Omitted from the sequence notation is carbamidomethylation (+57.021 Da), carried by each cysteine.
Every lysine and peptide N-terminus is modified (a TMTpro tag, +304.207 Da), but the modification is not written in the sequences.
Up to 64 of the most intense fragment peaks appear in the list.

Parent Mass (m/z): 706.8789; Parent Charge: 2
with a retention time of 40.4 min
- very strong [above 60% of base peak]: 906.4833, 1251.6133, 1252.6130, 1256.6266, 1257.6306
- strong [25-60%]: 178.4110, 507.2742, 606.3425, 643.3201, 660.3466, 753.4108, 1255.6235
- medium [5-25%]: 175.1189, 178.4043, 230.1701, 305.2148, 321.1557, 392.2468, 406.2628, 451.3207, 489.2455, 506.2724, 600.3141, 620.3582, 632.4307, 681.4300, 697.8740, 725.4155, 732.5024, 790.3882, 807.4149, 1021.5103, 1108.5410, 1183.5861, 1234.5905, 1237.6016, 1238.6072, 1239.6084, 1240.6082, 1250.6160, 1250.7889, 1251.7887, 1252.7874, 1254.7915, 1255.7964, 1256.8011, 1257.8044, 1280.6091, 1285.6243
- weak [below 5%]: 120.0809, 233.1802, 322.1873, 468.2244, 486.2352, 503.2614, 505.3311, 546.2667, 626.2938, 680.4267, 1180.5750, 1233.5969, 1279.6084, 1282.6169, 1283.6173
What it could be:
- SDVFPGPSFR	99%
Error: +0.8 ppm | Share of listed intensity explained: 33% | Backbone bonds with an ion: 7 of 9 | Observed mass: 1411.743 Da
Fragment assignments: [(120.0809, "Imm-F"), (175.1189, "y(1)"), (305.2148, "tag ion"), (322.1873, "y(2)"), (392.2468, "b(1)"), (486.2352, "internal-PGPSF"), (489.2455, "y(4)-NH3"), (506.2724, "y(4)"), (507.2742, "b(2)"), (546.2667, "y(5)-NH3"), (606.3425, "b(3)"), (643.3201, "y(6)-NH3"), (660.3466, "y(6)"), (697.8740, "precursor-H2O++"), (725.4155, "a(4)"), (753.4108, "b(4)"), (790.3882, "y(7)-NH3"), (807.4149, "y(7)"), (906.4833, "y(8)"), (1021.5103, "y(9)")]

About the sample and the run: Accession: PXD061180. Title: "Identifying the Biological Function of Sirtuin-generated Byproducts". Source species: Homo sapiens. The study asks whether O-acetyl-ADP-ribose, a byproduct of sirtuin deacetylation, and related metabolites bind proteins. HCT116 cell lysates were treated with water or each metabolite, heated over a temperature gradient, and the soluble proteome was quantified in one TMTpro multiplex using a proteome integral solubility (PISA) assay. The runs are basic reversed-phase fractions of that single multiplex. The protease used was trypsin. The spectra come from Orbitrap Fusion Lumos, and fragmentation was by HCD.